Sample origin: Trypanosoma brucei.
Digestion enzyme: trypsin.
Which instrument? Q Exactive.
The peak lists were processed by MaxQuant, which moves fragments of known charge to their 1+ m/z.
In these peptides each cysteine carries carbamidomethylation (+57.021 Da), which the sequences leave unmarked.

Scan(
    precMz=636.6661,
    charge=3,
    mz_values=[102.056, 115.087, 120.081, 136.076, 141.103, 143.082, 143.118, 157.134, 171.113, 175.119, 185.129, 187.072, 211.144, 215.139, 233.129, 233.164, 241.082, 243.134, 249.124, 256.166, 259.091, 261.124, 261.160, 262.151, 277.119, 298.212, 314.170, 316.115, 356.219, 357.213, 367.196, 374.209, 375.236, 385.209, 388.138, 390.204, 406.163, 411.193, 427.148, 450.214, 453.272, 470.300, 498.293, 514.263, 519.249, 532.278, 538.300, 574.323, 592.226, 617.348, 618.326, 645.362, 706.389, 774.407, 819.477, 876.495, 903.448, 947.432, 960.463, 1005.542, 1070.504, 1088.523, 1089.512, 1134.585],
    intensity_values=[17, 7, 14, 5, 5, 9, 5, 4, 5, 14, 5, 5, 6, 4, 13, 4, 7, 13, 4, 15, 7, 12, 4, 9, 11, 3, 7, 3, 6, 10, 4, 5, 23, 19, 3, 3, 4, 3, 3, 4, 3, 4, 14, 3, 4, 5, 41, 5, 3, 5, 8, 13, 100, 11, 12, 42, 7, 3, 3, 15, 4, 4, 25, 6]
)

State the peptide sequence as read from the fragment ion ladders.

Given a precursor m/z of 636.6661 and a charge of 3+, the neutral mass equals 1906.976 Da.

The y-ion series, read from the C-terminus, with a start of 19.018 (water plus a proton):
y1 175.119: +156.101 = R
y2 262.151: +87.032 = S
y3 375.236: +113.085 = L/I
y4 538.300: +163.064 = Y
y6 706.389: +168.089 = possibly A + P
y7 819.477: +113.088 = L/I
y8 876.495: +57.018 = G
y9 1005.542: +129.047 = E
y10 1134.585: +129.043 = tentatively E
Last y ion to whole peptide (MH+): 773.40 = residues left unassigned

b series, N-terminal end first, starting from the mass of a proton (1.007):
b2 143.082: +142.075 = tentatively A + A
b3 256.166: +113.084 = L/I
b4 385.209: +129.043 = E
b5 498.293: +113.084 = L/I
b6 645.362: +147.069 = F
b7 774.407: +129.045 = E
b8 903.448: +129.041 = tentatively E
b(n) 1089.512: +186.064 = possibly W, or A + D, or E + G

What the steps support is <gap 142.075>LELFE<gap 129.041>EGL<gap 168.089>YLSR; they leave the rest open. I and L are not distinguished.

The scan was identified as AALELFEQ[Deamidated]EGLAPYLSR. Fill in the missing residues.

The gap of 142.075 is AA, calculated 142.074.
The gap of 129.041 is Q[Deamidated], calculated 129.043.
The gap of 168.089 is AP, calculated 168.090.
Total: 1906.968 Da calculated, 1906.976 Da from the precursor.

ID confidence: fairly confident
Other candidates: AALELFEQEGLAPYLSR at M+1 [doubtful]
Peak identities, assuming the first: y1 at 175.119; y2 at 262.151; y3 at 375.236; y4 at 538.300; y6 at 706.389; y7 at 819.477; y8 at 876.495; y9 at 1005.542; y10 at 1134.585; b2 at 143.082; b3 at 256.166; b4 at 385.209; b5 at 498.293; b6 at 645.362; b7 at 774.407; b8 at 903.448; b10 at 1089.512; y5-H2O at 617.348; y5-NH3 at 618.326; b4-H2O at 367.196; a2 at 115.087; a4 at 357.213; a5 at 470.300; int GL-CO at 143.118; int AL-CO at 157.134; int GL at 171.113; int AL at 185.129; int EG at 187.072; int LE-CO at 215.139; int PY-CO at 233.129; int LF-CO at 233.164; int EQ[Deamidated]-H2O at 241.082; int LE at 243.134; int FE-CO at 249.124; int EQ[Deamidated] at 259.091; int PY at 261.124; int LF at 261.160; int FE at 277.119; int ALE at 314.170; int Q[Deamidated]EG at 316.115; int LEL at 356.219; int PYL at 374.209; int EQ[Deamidated]E at 388.138; int ELF at 390.204; int FEQ[Deamidated] at 406.163; int ELFE at 519.249; immonium E at 102.056; immonium F at 120.081; immonium Y at 136.076